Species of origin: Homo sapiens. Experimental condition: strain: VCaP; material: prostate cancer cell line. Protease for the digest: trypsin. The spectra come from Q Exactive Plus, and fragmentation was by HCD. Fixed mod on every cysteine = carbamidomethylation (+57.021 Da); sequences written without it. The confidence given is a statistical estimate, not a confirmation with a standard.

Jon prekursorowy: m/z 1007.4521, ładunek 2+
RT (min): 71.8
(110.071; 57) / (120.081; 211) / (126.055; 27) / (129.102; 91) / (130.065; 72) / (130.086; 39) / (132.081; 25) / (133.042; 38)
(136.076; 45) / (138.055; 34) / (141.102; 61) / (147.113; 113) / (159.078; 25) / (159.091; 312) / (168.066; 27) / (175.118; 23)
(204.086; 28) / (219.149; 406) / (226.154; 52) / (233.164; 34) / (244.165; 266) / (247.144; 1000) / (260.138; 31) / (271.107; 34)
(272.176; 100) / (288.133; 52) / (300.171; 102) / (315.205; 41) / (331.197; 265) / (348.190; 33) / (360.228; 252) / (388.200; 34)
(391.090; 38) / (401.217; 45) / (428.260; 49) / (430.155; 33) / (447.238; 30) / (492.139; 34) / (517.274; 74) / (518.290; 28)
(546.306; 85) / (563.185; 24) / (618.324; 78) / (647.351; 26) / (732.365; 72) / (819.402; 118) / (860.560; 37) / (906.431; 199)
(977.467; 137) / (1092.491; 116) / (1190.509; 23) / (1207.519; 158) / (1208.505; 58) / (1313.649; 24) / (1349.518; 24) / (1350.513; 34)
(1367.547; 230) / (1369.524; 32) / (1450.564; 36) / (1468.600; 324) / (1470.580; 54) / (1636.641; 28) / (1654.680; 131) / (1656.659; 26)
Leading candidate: VFIWTCDDASSNTWSPK
How sure: 99%
Mods: only the fixed ones
Chemical formula: C90H128N22O29S
Theoretical neutral mass: 2012.8938 Da
Mass error: -2.1 ppm
Cleavages seen: 15 of 16
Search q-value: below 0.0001
From protein: Protein SEC13 homolog (SEC13, P55735)
Residues: 240-256
Taxon: Homo sapiens
Order not fixed by the main ion series: V1-F2
Peak assignments:
* 247.144 = b2+
* 219.149 = a2+
* 1468.600 = y13+
* 159.091 = imm W
* 244.165 = y2+
* 331.197 = y3+
* 360.228 = b3+
* 1367.547 = y12+
* 120.081 = imm F
* 906.431 = y8+
* 1207.519 = y11+
* 977.467 = y9+
* 1654.680 = y14+
* 819.402 = y7+
* 1092.491 = y10+
* 147.113 = y1+
* 300.171 = IW internal
* 272.176 = IW-CO internal
* 129.102 = y1-H2O+
* 546.306 = b4+
* 618.324 = y5+
* 517.274 = y4+
* 732.365 = y6+
* 288.133 = WT internal
* 226.154 = y2-H2O+
* 401.217 = IWT internal
* 130.086 = y1-NH3+
* 391.090 = CDD internal
* 133.042 = imm C(cam)
* 492.139 = TCDD internal
* 260.138 = WT-CO internal
* 447.238 = FIW internal
* 647.351 = b5+
* 159.078 = AS internal